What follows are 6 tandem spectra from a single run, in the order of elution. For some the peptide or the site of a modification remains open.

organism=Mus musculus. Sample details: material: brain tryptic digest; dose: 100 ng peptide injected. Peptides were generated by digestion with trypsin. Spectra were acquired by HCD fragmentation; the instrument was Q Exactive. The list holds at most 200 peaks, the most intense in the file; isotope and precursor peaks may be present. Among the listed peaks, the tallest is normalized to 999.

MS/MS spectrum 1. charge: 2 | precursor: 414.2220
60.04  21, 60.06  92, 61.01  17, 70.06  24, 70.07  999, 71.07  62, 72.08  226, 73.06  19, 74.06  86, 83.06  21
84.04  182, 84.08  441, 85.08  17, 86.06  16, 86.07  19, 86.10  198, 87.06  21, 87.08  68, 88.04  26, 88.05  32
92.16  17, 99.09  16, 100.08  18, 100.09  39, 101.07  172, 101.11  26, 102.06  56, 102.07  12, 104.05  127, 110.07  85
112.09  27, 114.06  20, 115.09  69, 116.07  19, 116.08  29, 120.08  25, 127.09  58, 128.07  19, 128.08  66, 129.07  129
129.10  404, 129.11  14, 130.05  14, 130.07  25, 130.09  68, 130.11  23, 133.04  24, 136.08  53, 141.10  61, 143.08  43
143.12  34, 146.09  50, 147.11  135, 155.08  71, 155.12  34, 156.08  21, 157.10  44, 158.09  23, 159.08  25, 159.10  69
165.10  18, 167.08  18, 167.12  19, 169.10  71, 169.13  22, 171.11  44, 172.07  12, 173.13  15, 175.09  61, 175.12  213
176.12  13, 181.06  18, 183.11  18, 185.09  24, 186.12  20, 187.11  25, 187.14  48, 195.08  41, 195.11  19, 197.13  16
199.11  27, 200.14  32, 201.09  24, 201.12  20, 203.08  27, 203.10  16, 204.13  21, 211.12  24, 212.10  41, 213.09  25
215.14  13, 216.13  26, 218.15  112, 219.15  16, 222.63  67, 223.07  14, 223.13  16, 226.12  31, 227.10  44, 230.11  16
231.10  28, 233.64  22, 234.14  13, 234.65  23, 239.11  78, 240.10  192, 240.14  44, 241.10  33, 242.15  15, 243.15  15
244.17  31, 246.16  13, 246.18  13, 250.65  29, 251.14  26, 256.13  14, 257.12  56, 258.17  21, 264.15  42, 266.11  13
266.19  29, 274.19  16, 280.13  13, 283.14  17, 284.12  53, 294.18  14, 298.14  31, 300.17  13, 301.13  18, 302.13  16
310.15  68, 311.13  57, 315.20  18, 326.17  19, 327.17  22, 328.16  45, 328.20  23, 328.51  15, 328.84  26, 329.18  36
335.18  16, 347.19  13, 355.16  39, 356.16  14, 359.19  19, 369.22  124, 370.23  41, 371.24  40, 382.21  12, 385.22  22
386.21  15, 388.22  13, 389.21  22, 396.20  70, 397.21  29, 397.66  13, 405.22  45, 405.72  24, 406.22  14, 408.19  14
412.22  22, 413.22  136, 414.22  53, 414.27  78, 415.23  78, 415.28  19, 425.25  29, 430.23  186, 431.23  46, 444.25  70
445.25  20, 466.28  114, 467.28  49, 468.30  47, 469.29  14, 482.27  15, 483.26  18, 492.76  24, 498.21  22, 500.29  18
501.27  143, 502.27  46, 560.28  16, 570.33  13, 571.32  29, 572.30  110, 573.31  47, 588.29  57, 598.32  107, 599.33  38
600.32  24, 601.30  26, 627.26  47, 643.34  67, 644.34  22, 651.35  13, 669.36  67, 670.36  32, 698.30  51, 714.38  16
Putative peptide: TGPAATQ[-17.0265]AK (prob. 0.70)
Peak labels: [(147.11, "y1"), (218.15, "y2"), (430.23, "y4"), (501.27, "y5"), (572.30, "y6"), (669.36, "y7"), (335.18, "y7²⁺"), (159.08, "b2"), (256.13, "b3"), (327.17, "b4"), (129.10, "y1-H2O"), (130.09, "y1-NH3"), (200.14, "y2-H2O"), (201.12, "y2-NH3"), (412.22, "y4-H2O"), (483.26, "y5-H2O"), (651.35, "y7-H2O"), (74.06, "a1"), (414.22, "precursor²⁺"), (226.12, "int GPA"), (240.14, "int PAA"), (266.11, "int ATQ[-17.0265]-H2O"), (284.12, "int ATQ[-17.0265]"), (355.16, "int AATQ[-17.0265]"), (70.07, "P immonium"), (84.08, "K-NH3 immonium"), (101.11, "K immonium"), (71.07, "P immonium iso1"), (85.08, "K-NH3 immonium iso1"), (219.15, "y2 iso1"), (431.23, "y4 iso1"), (502.27, "y5 iso1"), (573.31, "y6 iso1"), (670.36, "y7 iso1")]

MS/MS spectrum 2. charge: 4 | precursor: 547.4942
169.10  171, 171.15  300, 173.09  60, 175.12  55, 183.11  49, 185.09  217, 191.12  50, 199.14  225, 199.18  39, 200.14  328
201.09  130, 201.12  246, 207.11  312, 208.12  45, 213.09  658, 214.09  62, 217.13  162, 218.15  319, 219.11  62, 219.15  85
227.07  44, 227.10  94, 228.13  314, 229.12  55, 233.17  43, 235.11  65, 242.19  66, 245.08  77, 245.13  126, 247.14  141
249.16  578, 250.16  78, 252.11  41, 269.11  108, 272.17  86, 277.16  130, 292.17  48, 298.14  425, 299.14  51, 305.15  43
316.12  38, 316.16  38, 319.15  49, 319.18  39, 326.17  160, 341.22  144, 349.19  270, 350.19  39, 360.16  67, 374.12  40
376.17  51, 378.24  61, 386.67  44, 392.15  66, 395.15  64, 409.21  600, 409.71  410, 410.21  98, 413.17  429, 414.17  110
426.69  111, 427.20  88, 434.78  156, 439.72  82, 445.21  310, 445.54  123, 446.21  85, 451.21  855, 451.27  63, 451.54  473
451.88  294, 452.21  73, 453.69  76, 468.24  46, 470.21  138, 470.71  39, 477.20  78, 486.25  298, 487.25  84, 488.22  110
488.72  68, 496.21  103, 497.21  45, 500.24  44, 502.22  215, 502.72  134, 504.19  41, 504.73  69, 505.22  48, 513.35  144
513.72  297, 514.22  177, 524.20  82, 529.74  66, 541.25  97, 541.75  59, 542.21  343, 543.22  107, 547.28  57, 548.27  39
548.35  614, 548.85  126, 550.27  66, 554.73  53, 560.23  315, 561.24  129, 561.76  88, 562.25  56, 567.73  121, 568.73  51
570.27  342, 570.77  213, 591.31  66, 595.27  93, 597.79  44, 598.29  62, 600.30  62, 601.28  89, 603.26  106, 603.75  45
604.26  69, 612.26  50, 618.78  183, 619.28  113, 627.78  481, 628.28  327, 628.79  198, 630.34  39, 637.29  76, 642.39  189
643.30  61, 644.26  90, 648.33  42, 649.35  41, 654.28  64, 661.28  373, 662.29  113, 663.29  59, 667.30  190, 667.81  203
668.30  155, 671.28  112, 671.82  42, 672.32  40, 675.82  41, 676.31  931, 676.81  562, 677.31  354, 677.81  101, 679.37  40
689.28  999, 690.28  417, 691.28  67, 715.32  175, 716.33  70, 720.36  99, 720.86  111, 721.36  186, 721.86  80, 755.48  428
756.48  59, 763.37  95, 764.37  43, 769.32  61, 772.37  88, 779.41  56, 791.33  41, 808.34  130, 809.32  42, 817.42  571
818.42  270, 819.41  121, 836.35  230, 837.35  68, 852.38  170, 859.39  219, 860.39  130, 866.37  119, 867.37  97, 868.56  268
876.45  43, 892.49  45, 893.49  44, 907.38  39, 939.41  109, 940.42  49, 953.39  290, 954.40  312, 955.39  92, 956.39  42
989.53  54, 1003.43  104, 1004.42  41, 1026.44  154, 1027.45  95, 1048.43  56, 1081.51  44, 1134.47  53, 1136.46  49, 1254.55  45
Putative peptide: FPAEDEFPDLSSHNN[+0.9840]HMAK (prob. 0.70) / FPAEDEFPDLSSHN[+0.9840]NHMAK (prob. 0.30)
Protein: Creatine kinase B-type (Ckb, Q04447) | Residues: 14-32
Peak labels for the leading candidate: [(218.15, "y2"), (349.19, "y3"), (486.25, "y4"), (601.28, "y5"), (715.32, "y6"), (852.38, "y7"), (426.69, "y7²⁺"), (939.41, "y8"), (470.21, "y8²⁺"), (1026.44, "y9"), (513.72, "y9²⁺"), (570.27, "y10²⁺"), (1254.55, "y11"), (627.78, "y11²⁺"), (676.31, "y12²⁺"), (451.21, "y12³⁺"), (500.24, "y13³⁺"), (245.13, "b2"), (316.16, "b3"), (445.21, "b4"), (560.23, "b5"), (689.28, "b6"), (836.35, "b7"), (1048.43, "b9"), (200.14, "y2-H2O"), (201.12, "y2-NH3"), (468.24, "y4-H2O"), (504.73, "y9-H2O²⁺"), (505.22, "y9-NH3²⁺"), (561.76, "y10-NH3²⁺"), (618.78, "y11-H2O²⁺"), (667.30, "y12-H2O²⁺"), (217.13, "a2"), (661.28, "a6"), (298.14, "int PAE"), (316.12, "int AED"), (326.17, "int PDL"), (360.16, "int FPD"), (392.15, "int DEF"), (413.17, "int PAED"), (542.21, "int PAEDE"), (637.29, "int PDLSSH"), (299.14, "int PAE iso1"), (350.19, "y3 iso1"), (414.17, "int PAED iso1"), (427.20, "y7²⁺ iso1"), (446.21, "b4 iso1"), (451.54, "y12³⁺ iso1"), (451.88, "y12³⁺ iso2"), (452.21, "y12³⁺ iso3"), (470.71, "y8²⁺ iso1"), (487.25, "y4 iso1"), (514.22, "y9²⁺ iso1"), (543.22, "int PAEDE iso1"), (570.77, "y10²⁺ iso1"), (619.28, "y11-H2O²⁺ iso1"), (628.28, "y11²⁺ iso1"), (628.79, "y11²⁺ iso2"), (662.29, "a6 iso1"), (667.81, "y12-H2O²⁺ iso1"), (668.30, "y12-H2O²⁺ iso2"), (676.81, "y12²⁺ iso1"), (677.31, "y12²⁺ iso2"), (677.81, "y12²⁺ iso3"), (690.28, "b6 iso1"), (691.28, "b6 iso2"), (716.33, "y6 iso1"), (837.35, "b7 iso1"), (940.42, "y8 iso1"), (1027.45, "y9 iso1")]

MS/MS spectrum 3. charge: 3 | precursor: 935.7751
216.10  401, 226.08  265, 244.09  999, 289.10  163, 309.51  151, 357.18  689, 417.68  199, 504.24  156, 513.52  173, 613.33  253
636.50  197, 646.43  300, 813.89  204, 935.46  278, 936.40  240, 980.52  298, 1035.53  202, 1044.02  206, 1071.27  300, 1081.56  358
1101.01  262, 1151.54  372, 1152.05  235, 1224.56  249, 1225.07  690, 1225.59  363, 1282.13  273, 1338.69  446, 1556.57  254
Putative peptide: NELFTDSEC[+57.0215]Q[+0.9840]EISAVTGNPVHESLK (prob. 0.80)
Peak labels: [(613.33, "y5"), (980.52, "y9"), (1081.56, "y10"), (1338.69, "y13"), (1101.01, "y20²⁺"), (1151.54, "y21²⁺"), (1225.07, "y22²⁺"), (244.09, "b2"), (357.18, "b3"), (504.24, "b4"), (226.08, "b2-H2O"), (216.10, "a2"), (1152.05, "y21²⁺ iso1")]

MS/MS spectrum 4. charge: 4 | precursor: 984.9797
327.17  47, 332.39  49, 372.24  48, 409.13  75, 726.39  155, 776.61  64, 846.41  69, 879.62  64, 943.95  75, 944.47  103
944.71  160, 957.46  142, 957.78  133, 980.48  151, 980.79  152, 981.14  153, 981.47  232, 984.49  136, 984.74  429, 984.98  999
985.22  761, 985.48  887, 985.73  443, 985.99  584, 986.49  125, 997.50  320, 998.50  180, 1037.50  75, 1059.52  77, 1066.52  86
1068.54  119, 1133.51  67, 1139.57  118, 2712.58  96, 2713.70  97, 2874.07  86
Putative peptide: YPLGDGC[+57.0215]STLLADVLQTHNTVFQEHAAPSSPGTAPAGR with an M+1 precursor (prob. 0.40) / YPLGDGC[+57.0215]STLLADVLQ[+0.9840]THNTVFQEHAAPSSPGTAPAGR (prob. 0.10) / YPLGDGC[+57.0215]STLLADVLQTHN[+0.9840]TVFQEHAAPSSPGTAPAGR (prob. 0.10)
Peak labels for the leading candidate: [(726.39, "y8"), (997.50, "y11"), (1068.54, "y12"), (1139.57, "y13"), (1066.52, "y21²⁺"), (980.48, "b27³⁺"), (998.50, "y11 iso1")]

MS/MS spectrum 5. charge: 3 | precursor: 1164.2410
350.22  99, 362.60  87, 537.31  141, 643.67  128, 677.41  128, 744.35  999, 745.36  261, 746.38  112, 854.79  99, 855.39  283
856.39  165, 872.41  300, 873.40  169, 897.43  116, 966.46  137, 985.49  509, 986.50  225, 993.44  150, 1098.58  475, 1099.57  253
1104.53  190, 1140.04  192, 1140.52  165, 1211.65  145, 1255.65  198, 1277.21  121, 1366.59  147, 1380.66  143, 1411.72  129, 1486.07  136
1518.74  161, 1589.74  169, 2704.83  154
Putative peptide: VLHPPPDQENVQYADLDFEAILLQPSNSPDK with an M+1 precursor (prob. 0.55) / VLHPPPDQEN[+0.9840]VQYADLDFEAILLQPSNSPDK (prob. 0.15) / VLHPPPDQ[+0.9840]ENVQYADLDFEAILLQPSNSPDK (prob. 0.10) / VLHPPPDQENVQ[+0.9840]YADLDFEAILLQPSNSPDK (prob. 0.10)
Protein: Acylamino-acid-releasing enzyme (Apeh, Q8R146) | Residues: 467-497
Peak labels for the leading candidate: [(744.35, "y7"), (872.41, "y8"), (985.49, "y9"), (1098.58, "y10"), (350.22, "b3"), (966.46, "b17²⁺"), (1104.53, "b19²⁺"), (1140.04, "b20²⁺"), (855.39, "y8-NH3"), (745.36, "y7 iso1"), (856.39, "y8-NH3 iso1"), (986.50, "y9 iso1")]

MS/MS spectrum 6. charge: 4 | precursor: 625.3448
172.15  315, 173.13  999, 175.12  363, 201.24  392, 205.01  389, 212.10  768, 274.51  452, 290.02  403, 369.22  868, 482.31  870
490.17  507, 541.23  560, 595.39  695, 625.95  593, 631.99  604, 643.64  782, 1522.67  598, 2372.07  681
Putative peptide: FSTGGLSISGLNPLPNPSYLLPPR with an M+1 precursor (prob. 0.50) / FSTGGLSISGLN[+0.9840]PLPNPSYLLPPR (prob. 0.05)
Peak labels for the leading candidate: [(175.12, "y1"), (369.22, "y3"), (482.31, "y4"), (595.39, "y5")]